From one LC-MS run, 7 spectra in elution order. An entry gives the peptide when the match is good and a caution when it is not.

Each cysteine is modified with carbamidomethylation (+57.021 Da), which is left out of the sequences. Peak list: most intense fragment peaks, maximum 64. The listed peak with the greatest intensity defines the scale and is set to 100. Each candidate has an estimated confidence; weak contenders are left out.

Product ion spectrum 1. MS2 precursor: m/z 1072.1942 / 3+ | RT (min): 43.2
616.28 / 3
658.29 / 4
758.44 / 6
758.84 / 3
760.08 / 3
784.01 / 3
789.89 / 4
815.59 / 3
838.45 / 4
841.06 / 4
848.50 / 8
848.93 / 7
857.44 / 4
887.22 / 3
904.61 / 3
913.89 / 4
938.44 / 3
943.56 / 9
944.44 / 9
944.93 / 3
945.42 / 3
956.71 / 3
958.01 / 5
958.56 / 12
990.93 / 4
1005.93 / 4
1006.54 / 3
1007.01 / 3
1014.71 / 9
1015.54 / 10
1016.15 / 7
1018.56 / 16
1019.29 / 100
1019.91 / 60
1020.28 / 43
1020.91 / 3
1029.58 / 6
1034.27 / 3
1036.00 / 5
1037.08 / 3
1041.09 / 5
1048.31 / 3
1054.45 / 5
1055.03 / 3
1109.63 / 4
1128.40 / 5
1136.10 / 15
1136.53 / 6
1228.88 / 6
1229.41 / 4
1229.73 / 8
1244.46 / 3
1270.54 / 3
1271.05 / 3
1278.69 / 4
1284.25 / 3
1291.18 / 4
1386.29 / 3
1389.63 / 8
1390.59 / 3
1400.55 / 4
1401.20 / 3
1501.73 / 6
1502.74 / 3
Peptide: KASQNTQPVDNSQQSVIDSDGAGASISN[+0.9840]GPLK, probability 45%; alternatively KASQNTQPVDNSQQSVIDSDGAGASISNGPLK with an M+1 precursor, probability 25%; alternatively other, probability 30%
What each peak is (best match): {"1136.10": "b22(2+)", "1015.54": "y11", "1014.71": "b19(2+)", "1389.63": "y15", "758.44": "b7", "1270.54": "b12", "1390.59": "y15 isotope", "616.28": "y6"}

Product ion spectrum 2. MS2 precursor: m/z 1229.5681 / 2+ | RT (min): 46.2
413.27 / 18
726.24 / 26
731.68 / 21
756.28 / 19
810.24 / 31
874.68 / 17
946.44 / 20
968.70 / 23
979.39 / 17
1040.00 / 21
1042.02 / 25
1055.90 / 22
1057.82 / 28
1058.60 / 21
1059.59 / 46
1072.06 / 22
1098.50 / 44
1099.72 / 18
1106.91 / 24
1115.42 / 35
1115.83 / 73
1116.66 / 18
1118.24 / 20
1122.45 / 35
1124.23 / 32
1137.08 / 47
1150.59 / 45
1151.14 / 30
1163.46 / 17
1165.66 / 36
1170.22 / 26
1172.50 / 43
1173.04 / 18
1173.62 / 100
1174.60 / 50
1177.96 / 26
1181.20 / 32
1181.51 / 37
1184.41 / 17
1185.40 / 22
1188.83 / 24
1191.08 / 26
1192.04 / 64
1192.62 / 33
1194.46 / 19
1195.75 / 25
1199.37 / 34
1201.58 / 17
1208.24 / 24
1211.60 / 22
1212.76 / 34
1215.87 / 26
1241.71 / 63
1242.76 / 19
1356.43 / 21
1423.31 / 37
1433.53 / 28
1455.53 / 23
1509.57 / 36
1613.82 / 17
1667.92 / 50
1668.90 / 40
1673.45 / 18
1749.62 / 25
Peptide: GTGTANQ[+0.9840]CPTIDGGSETFSFKPGK, probability 40%; alternatively GTGTAN[+0.9840]QCPTIDGGSETFSFKPGK, probability 30%; alternatively other, probability 30%
Too few site-determining ions to place the modification firmly.
What each peak is (best match): {"1241.71": "y12", "1667.92": "y16", "1150.59": "y22(2+)", "1668.90": "y16 isotope", "1122.45": "y21(2+)", "810.24": "y7", "1242.76": "y12 isotope", "979.39": "y18(2+)"}

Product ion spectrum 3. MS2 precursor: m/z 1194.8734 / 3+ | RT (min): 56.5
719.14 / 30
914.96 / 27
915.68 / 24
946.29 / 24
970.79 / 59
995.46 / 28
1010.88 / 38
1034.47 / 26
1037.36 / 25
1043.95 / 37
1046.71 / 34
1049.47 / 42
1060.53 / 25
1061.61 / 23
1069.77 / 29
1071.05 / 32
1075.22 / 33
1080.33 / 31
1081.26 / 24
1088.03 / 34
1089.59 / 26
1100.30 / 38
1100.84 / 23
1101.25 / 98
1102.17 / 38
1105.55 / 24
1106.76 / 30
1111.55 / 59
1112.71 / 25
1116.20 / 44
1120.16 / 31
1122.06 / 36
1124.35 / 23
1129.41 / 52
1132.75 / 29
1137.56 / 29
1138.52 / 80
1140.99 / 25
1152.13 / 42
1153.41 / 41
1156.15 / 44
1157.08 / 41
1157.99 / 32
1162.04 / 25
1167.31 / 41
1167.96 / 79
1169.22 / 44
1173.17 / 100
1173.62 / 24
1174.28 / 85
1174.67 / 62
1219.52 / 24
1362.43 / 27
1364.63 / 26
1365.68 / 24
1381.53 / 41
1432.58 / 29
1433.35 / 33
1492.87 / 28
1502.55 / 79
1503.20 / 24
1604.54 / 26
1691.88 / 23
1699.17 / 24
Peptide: AFFDVHDQEGSFPGGVHLEM[+15.9949]TGQNVTECVGGSR with an M+2 precursor, probability 85%; alternatively other, probability 15%
What each peak is: {"1101.25": "y21(2+)", "1174.67": "y22(2+)", "970.79": "b18(2+)", "1432.58": "y27(2+)", "995.46": "y18(2+)", "1362.43": "b12-H2O", "1089.59": "b9", "1034.47": "y29(3+)", "1364.63": "y13", "1060.53": "y10-H2O", "1365.68": "y13 isotope", "946.29": "y17(2+) or y9-H2O"}

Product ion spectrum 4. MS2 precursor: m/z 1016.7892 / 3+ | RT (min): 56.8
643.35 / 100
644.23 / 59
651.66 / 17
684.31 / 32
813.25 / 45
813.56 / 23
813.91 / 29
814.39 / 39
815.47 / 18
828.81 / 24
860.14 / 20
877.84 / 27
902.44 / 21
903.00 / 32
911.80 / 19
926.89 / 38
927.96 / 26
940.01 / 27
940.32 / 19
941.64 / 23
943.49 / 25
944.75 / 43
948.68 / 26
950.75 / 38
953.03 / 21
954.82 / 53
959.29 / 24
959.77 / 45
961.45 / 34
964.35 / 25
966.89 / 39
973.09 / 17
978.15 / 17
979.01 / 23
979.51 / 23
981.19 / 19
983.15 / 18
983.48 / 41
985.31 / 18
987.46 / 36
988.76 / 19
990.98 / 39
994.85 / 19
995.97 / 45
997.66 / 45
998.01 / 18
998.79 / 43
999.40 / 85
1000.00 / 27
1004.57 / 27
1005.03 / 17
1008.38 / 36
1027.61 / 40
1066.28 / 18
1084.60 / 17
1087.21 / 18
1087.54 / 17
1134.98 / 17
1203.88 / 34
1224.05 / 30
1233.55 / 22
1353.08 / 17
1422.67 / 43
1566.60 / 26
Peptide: VVPGCAETFMDSQPMQGQ[+0.9840]QQGQPWQGR, probability 35%; alternatively VVPGCAETFMDSQPMQ[+0.9840]GQQQGQPWQGR, probability 25%; alternatively VVPGCAETFMDSQPMQGQQQGQPWQGR with an M+1 precursor, probability 5%; alternatively other, probability 35%
What each peak is (best match): {"643.35": "y5", "1422.67": "b13", "1203.88": "b22(2+)", "961.45": "b9", "813.91": "y14(2+)", "877.84": "y15(2+)", "943.49": "b9-H2O", "979.01": "y17(2+)", "983.15": "b18(2+)", "1084.60": "y9"}

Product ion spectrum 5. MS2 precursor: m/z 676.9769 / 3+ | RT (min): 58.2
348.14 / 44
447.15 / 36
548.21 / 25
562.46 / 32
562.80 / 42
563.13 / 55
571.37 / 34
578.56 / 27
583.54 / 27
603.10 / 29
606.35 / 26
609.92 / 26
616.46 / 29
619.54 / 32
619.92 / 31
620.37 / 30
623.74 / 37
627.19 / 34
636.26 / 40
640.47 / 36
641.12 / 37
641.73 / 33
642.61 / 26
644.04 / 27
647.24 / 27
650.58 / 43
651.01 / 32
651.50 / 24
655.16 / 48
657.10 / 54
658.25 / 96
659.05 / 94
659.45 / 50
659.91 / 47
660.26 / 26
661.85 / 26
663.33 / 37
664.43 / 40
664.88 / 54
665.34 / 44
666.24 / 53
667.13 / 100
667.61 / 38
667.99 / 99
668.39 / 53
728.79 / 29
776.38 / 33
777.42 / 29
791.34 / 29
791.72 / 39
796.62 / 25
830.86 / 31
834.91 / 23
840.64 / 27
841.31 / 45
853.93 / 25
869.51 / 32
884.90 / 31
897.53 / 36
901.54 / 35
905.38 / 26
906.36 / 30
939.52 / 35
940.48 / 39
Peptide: AYIEAAEDM[+15.9949]LEDDVVSNK with an M+1 precursor, probability 65%; alternatively AYIEASEDMLEDDVVSNK with an M+1 precursor, probability 25%
More than one peptide fits the precursor and some of the fragments.
What each peak is (best match): {"841.31": "y15(2+) or b15(2+)", "348.14": "y3 or b3", "791.72": "b14(2+)", "641.12": "y11(2+)", "897.53": "y16(2+)", "447.15": "y4", "776.38": "y7", "562.46": "b10(2+)", "583.54": "y10(2+)", "905.38": "y8", "548.21": "b5"}

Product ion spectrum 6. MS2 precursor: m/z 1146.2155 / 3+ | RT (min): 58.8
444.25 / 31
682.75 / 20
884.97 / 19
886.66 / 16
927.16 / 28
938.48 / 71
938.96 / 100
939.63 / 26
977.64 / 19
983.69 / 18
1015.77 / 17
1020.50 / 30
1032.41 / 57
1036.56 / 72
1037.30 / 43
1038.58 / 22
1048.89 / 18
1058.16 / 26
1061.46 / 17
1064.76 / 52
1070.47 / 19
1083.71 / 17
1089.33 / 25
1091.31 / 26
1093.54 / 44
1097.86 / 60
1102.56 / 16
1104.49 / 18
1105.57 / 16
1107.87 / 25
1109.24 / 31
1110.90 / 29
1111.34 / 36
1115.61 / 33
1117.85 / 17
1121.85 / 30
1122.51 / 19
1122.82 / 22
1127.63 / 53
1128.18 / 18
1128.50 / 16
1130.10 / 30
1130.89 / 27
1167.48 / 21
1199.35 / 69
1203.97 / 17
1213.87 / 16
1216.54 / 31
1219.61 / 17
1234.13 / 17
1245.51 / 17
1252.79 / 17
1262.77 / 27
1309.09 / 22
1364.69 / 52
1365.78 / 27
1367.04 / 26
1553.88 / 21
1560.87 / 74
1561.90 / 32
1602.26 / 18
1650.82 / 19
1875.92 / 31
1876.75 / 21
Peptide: GTFYGKGAQQVNLPVPEGCTDPVAENFDPTAR with an M+1 precursor, probability 80%; alternatively other, probability 20%
What each peak is: {"1560.87": "b15", "1036.56": "y19(2+)", "938.48": "y17(2+)", "1199.35": "y22(2+)", "1364.69": "b13", "1561.90": "b15 isotope", "1875.92": "y17", "444.25": "y4", "1216.54": "y11", "1020.50": "y9", "1110.90": "b21(2+)", "1038.58": "b10", "1309.09": "b25(2+)", "1876.75": "y17 isotope", "884.97": "b17-H2O(2+)", "1102.56": "y10-NH3"}

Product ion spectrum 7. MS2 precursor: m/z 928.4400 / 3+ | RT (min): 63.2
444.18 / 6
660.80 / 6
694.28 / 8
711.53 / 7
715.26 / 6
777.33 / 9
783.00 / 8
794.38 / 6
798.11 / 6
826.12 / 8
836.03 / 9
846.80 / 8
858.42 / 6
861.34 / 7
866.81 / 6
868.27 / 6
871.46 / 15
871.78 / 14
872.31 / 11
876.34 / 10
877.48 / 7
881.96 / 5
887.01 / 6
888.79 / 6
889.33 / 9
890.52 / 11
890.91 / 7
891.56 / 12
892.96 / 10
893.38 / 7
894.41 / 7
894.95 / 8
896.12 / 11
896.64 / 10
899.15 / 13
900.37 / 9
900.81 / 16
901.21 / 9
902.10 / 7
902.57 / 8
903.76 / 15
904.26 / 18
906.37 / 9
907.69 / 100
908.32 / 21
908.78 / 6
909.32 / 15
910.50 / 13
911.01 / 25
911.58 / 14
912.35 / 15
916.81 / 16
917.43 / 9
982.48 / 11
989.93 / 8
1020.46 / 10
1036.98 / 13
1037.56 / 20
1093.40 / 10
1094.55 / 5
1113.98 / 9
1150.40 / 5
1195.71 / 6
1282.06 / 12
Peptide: GAQQVNLPVPEGCTDPVAEN[+0.9840]FDPTAR, probability 55%; alternatively other, probability 45%
What each peak is: {"907.69": "b9", "1036.98": "y19(2+)", "890.52": "y16(2+) or b9-NH3", "1093.40": "y20(2+)", "917.43": "b18(2+)", "826.12": "y15(2+)", "694.28": "b7-NH3", "711.53": "b7", "444.18": "y4", "1150.40": "y21(2+)"}

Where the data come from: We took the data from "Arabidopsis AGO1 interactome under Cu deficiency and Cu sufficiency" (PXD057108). The sample was taken from Arabidopsis thaliana. The study searches for proteins interacting with ARGONAUTE 1 (AGO1) in Arabidopsis seedlings grown under copper deficiency or copper sufficiency. Twin-Strep-tagged AGO1 complexes from independent transgenic lines were affinity purified and identified by tandem MS, with a TST-GFP line as a control for nonspecific binding. Recorded for this sample: strain: Col-0; material: seedlings; time: 12 days growth; extract: Strep-Tactin affinity purification of TST-AGO1 complexes. Digestion enzyme: trypsin. Instrument: Orbitrap Fusion (fragmentation by CID). Fragments were measured at unit resolution, so match them within 0.5 m/z.